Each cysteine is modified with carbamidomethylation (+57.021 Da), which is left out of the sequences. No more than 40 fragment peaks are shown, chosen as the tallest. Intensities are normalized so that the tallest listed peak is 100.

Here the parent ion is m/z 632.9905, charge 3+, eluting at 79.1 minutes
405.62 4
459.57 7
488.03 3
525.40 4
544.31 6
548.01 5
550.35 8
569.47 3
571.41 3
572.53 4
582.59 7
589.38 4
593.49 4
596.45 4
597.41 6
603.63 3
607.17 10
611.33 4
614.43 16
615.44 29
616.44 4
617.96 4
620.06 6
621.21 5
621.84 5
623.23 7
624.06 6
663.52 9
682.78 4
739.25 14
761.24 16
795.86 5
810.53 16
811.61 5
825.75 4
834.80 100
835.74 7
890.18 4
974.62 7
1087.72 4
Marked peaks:
550.35 → y4
663.52 → y5
810.53 → y6
974.62 → b9
488.03 → b9^2
1087.72 → b10
617.96 → b11^2
614.43 → a6
811.61 → y6+i
Best candidate: ITAELNAFNIFICDQK (fairly confident, 90%)
Modified residues: only the fixed ones; Molecular formula: C85H133N21O26S; Calculated mass: 1895.9451 Da; Precursor error: +2.4 ppm; Matched intensity: 20%; Cleavages seen: 4 of 15; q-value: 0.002; Residues whose order the peaks leave open: I1-N9, C13-K16

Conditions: Organism(s): Mus musculus. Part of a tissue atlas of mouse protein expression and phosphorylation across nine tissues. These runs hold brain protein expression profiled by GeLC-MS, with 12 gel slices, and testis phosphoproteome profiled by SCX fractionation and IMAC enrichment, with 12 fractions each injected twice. Sample conditions: run type: fraction series; material: brain; extract: whole proteome, in-gel tryptic digest; fraction: 1. Proteins were subjected to digestion with trypsin. Data were collected with CID fragmentation on LTQ Orbitrap. Fragment m/z values are accurate only to about 0.5.